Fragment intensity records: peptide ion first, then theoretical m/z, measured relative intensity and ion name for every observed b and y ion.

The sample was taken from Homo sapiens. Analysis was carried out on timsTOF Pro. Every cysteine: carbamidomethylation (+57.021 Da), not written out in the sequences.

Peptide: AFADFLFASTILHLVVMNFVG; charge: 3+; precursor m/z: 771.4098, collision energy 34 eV
290.150;637 b_3
665.329;314 b_6
666.328;419 y_6
717.874;999 b_13^2
774.417;677 b_14^2
812.398;354 b_7
823.951;637 b_15^2
824.450;685 y_15^2
883.435;387 b_8
939.005;910 b_17^2
996.027;758 b_18^2
1184.599;226 b_11

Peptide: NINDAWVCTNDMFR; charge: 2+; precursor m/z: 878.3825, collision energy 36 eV
228.134;210 b_2
322.187;310 y_2
342.177;268 b_3
453.228;467 y_3
457.204;366 b_4
528.241;362 b_5
568.255;444 y_4
682.298;199 y_5
714.321;549 b_6
783.345;532 y_6
813.389;586 b_7
943.376;402 y_7
973.420;134 b_8
1042.444;999 y_8
1074.467;159 b_9
1188.510;96 b_10
1228.524;126 y_9
1299.561;73 y_10
1303.537;128 b_11
1414.588;73 y_11
1528.631;65 y_12

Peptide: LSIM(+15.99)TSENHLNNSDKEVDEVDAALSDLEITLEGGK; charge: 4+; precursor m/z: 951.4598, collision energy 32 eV
390.198;726 y_4
503.282;751 y_5
562.291;743 b_5
604.330;179 y_6
637.846;888 y_12^2
673.364;785 y_13^2
708.883;999 y_14^2
717.414;658 y_7
846.457;683 y_8
959.541;854 y_9
1074.568;418 y_10
1161.600;324 y_11
1265.074;683 b_23^2

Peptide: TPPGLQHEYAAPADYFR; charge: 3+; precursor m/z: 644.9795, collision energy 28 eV
366.195;680 b_7^2
384.687;574 y_6^2
420.206;550 y_7^2
430.717;362 b_8^2
466.266;434 b_5
485.251;362 y_3
512.248;483 b_9^2
547.767;555 b_10^2
583.285;304 b_11^2
600.278;362 y_4
670.307;280 y_11^2
671.315;391 y_5
768.367;907 y_6
806.376;444 b_15^2
819.389;362 y_14^2
839.405;772 y_7
860.426;251 b_8
867.915;999 y_15^2
910.442;410 y_8
916.442;420 y_16^2
1073.505;449 y_9
1165.564;48 b_11

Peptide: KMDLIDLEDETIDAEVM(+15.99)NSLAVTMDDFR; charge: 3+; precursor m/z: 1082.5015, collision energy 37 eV
322.187;714 y_2
437.214;414 y_3
552.241;999 y_4
601.338;150 b_5
683.282;445 y_5
708.318;900 y_12^2
757.853;393 y_13^2
784.329;616 y_6
801.882;662 b_14^2
829.449;285 b_7
866.403;280 b_15^2
883.398;166 y_7
915.406;378 y_16^2
915.938;435 b_16^2
954.435;321 y_8
958.491;326 b_8
989.455;621 b_17^2
1022.472;533 y_18^2
1067.519;274 y_9
1086.993;124 y_19^2
1089.993;554 b_19^2
1146.535;264 b_20^2
1154.551;399 y_10
1182.053;481 b_21^2
1231.588;233 b_22^2
1282.111;238 b_23^2
1303.609;228 b_11

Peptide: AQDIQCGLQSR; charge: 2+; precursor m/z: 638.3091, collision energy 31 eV
200.103;296 b_2
262.151;197 y_2
315.130;447 b_3
390.210;999 y_3
428.214;332 b_4
556.273;231 b_5
560.315;192 y_5
716.303;179 b_6
720.346;399 y_6
773.325;188 b_7
848.404;293 y_7
886.409;192 b_8
961.488;362 y_8
1076.515;371 y_9
1101.499;176 b_10

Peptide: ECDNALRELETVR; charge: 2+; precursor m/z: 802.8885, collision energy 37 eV
274.187;999 y_2
375.235;448 y_3
590.188;579 b_5
617.362;303 y_5
746.404;510 y_6
1430.658;551 b_12

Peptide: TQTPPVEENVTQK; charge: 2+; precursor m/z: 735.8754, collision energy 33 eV
230.114;639 b_2
331.161;118 b_3
718.373;207 y_6
1043.537;213 y_9
1140.589;999 y_10
1241.637;266 y_11

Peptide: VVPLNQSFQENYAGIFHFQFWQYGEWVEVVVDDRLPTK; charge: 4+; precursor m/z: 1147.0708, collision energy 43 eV
365.216;583 y_6^2
571.332;895 y_10^2
614.398;328 y_5
651.382;648 b_6
729.425;911 y_6
738.414;360 b_7
844.452;783 y_7
943.521;352 y_8
1013.541;663 b_9
1042.589;999 y_9
1419.690;384 b_12
1555.848;847 y_13

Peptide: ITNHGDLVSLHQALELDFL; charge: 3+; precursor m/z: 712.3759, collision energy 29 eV
279.170;610 y_2
376.190;266 b_7^2
507.281;357 y_4
693.860;603 b_13^2
750.402;733 b_14^2
751.373;58 b_7
814.923;915 b_15^2
850.442;422 b_8
871.465;753 b_16^2
928.979;999 b_17^2
1002.513;344 b_18^2